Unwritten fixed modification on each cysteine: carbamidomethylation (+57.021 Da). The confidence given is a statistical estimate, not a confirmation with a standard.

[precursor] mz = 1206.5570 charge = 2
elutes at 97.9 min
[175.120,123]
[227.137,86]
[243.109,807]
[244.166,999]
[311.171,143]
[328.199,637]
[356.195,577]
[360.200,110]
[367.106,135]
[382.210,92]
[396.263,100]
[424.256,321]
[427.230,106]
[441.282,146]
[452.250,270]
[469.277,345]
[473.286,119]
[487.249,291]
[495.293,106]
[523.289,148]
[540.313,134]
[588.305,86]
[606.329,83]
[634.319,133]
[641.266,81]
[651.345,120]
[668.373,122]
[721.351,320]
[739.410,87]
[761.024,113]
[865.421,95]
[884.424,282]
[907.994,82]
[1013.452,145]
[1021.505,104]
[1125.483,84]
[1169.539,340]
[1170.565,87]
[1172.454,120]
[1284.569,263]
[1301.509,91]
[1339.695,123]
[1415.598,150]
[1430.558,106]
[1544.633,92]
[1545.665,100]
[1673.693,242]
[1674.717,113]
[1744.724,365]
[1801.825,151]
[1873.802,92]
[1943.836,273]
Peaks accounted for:
- 244.166: y2+
- 487.249: y5+
- 634.319: y6+
- 721.351: y7+
- 884.424: y8+
- 1013.452: y9+
- 1169.539: y11+
- 1284.569: y12+
- 1415.598: y13+
- 1544.633: y14+
- 1673.693: y15+
- 1744.724: y16+
- 1943.836: y18+
- 243.109: b3+
- 356.195: b4+
- 469.277: b5+
- 540.313: b6+
- 668.373: b7+
- 739.410: b8+
- 227.137: y2-NH3+
- 452.250: b5-NH3+
- 523.289: b6-NH3+
- 651.345: b7-NH3+
- 1674.717: b16-NH3+
- 328.199: a4+
- 441.282: a5+
Peptide call: AGNILAQAEEMDGVEYSFGADPK (near certain)
Mods: none
Formula: C104H158N26O38S
Monoisotopic mass: 2411.0951 Da
Precursor error: +1.8 ppm
Backbone bonds with an ion: 16 of 22
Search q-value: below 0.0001
Protein: Glycine--tRNA ligase beta subunit (glyS, A1AZF8)
Protein positions: 577-599
Species: Paracoccus denitrificans

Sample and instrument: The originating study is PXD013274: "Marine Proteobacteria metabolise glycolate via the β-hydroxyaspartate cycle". The sample was sourced from Paracoccus denitrificans PD1222. Conditions of this sample: strain: PD1222; material: cells; time: mid-exponential phase; extract: SDS lysate, tryptic peptides (SP3). Cleaved with trypsin. Instrument: Q Exactive.